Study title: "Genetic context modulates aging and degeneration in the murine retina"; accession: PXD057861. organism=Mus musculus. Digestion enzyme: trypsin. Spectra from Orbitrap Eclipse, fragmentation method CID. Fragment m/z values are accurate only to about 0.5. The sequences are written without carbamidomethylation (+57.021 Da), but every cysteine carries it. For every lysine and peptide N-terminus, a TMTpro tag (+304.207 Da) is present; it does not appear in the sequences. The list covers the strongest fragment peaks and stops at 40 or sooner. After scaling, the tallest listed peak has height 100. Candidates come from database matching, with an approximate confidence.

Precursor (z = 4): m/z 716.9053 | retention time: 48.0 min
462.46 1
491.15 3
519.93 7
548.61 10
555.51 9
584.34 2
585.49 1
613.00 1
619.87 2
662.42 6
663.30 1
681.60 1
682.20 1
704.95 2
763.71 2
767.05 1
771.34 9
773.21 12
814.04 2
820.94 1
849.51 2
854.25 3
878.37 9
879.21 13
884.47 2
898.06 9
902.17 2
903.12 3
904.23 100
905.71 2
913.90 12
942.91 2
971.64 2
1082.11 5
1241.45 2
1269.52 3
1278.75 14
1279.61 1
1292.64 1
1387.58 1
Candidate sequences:
#1 GKEDEASTDVDEKPK | 99%
Explained intensity: 32%; Bond coverage: 7 of 14; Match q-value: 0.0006; From protein: Monocarboxylate transporter 1 (Slc16a1, P53986); Position in protein: 455-469; Species: Mus musculus; Precursor neutral mass: 2863.592 Da; Cleavage: one end was not made by the enzyme; Order taken from the database: G1-D4, S7-D9, V10-D11, P14-K15
Peak labels:
y2 548.61
y3 2+ 491.15
y4 2+ 555.51
y6 2+ 662.42
y9 2+ 814.04
y10 2+ 849.51
y11 2+ 913.90
b4 2+ 519.93
b6 2+ 619.87
b9 2+ 771.34
b11 2+ 878.37
b13 3+ 773.21